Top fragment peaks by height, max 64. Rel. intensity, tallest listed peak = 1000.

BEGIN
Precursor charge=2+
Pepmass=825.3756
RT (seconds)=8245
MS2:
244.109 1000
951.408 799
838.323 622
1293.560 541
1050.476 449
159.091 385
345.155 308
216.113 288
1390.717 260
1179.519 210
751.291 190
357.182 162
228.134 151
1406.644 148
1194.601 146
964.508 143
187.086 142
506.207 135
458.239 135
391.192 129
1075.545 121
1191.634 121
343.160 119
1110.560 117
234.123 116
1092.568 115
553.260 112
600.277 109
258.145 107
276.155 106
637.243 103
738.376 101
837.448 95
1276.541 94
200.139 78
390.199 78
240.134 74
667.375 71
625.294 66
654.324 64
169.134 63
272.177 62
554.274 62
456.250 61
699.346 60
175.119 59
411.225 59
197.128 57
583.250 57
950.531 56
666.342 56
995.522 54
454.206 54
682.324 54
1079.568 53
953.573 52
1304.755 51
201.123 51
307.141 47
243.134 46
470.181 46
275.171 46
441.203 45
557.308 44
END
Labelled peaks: 276.155 = y2 +EK, 506.207 = y4 +DD, 637.243 = y5 +M, 751.291 = y6 +N, 838.323 = y7 +S, 951.408 = y8 +L, 1050.476 = y9 +V, 1179.519 = y10 +E, 1293.560 = y11 +N, 1406.644 = y12 +I, 244.109 = b2 +GW, 600.277 = b5 +INE, 699.346 = b6 +V, 258.145 = y2-H2O, 1276.541 = y11-NH3, 454.206 = b4-NH3, 583.250 = b5-NH3, 682.324 = b6-NH3, 216.113 = a2, 200.139 = internal-IN-CO, 201.123 = internal-LS, 228.134 = internal-IN, 343.160 = internal-NEV, 159.091 = immonium W
First choice: GWINEVLSNMDDEK [near certain]
Mods: none
Mass error: -2.2 ppm
Share of listed intensity explained: 62%
Protein match: Serine hydroxymethyltransferase (glyA, O66776)
Organism: Aquifex aeolicus
Termini: one end was not made by the enzyme

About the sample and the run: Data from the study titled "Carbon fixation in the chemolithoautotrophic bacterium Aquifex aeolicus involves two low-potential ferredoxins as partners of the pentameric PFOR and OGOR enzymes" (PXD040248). The sample under study is from Aquifex aeolicus. The sample: strain: VF5; material: cells; medium: SME mineral medium with thiosulfate under H2/CO2; time: late exponential phase; extract: total protein extract (5% SDS), S-Trap digestion. Digest: trypsin. Measured on Q Exactive (HCD).